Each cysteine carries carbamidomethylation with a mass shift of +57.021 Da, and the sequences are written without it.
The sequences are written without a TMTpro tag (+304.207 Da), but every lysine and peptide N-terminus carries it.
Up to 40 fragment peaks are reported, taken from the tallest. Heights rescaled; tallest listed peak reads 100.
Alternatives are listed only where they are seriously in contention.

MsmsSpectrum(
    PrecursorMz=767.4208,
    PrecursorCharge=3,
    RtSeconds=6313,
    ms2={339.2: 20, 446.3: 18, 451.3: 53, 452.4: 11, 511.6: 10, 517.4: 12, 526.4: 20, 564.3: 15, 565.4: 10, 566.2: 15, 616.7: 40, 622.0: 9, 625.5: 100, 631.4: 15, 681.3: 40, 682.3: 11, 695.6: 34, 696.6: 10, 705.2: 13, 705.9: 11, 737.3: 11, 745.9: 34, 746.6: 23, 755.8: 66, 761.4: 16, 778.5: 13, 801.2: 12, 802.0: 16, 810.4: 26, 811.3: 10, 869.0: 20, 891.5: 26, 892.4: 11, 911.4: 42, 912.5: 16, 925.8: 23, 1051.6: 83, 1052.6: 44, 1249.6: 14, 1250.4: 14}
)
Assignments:
y1 +K 451.3
y2 +D 566.2
y3 +D 681.3
y4 +E 810.4
y5 +T 911.4
y8 +PLQ 1249.6
y8++ 625.5
y9++ +C 705.2
b4 778.5
b5 +L 891.5
b5++ 446.3
b6 +C 1051.6
b6++ 526.4
b8++ +PL 631.4
b9++ +Q 695.6
b10++ +T 745.9
b13++ +EDD 925.8
y1 isotope 452.4
y3 isotope 682.3
y4 isotope 811.3
y5 isotope 912.5
b6 isotope 1052.6
Leading candidate: IVFNLCPLQTEDDK
Confidence in the match: high, 99%
Alternative assignments: none
Theoretical neutral mass: 2299.2379 Da; Precursor mass error: +1.2 ppm; Share of listed intensity explained: 67%; Cleavages seen: 9 of 13; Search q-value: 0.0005; Source protein: Gem-associated protein 5 (GEMIN5, Q8TEQ6); Residues whose order the peaks leave open: I1-N4, P7-L8

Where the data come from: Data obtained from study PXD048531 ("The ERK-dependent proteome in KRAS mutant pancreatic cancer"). Source organism: Homo sapiens. Sample conditions: material: cultured cells; health: pancreatic ductal adenocarcinoma (KRAS mutant); extract: total peptides (global proteome); multiplexed conditions: SCH772984 1 uM vs vehicle (DMSO), 1 h and 24 h; fraction: 15. The proteins underwent trypsin digestion. Acquisition: CID on Orbitrap Fusion Lumos. Fragment m/z values are accurate only to about 0.5.